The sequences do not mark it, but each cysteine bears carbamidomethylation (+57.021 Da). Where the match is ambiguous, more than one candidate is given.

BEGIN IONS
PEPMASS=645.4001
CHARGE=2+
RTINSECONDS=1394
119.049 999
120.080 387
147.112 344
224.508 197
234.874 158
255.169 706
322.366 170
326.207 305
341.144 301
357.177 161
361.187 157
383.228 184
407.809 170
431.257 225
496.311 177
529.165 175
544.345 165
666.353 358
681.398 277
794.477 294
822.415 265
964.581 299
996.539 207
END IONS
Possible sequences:
1) [Formyl]-IIAGILHLGNIK | 90%
Mods: formylation on the N-terminus; Precursor error: -0.8 ppm; Matched intensity: 45%; Bond coverage: 8 of 11; Species: Dictyostelium discoideum; Residues the ladder does not order: I1-I2, G9-I11
Interpreted peaks:
255.169 b2
147.112 y1
326.207 b3
964.581 y9
794.477 y7
681.398 y6
431.257 y4
383.228 b4
496.311 b5
544.345 y5

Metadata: The study covers Dictyostelium discoideum and Salmonella enterica subsp. enterica serovar Typhimurium str. 14028S. Experimental condition: fraction: gel slice 2. Protease for the digest: trypsin. The instrument was Q Exactive, and the fragmentation method was HCD.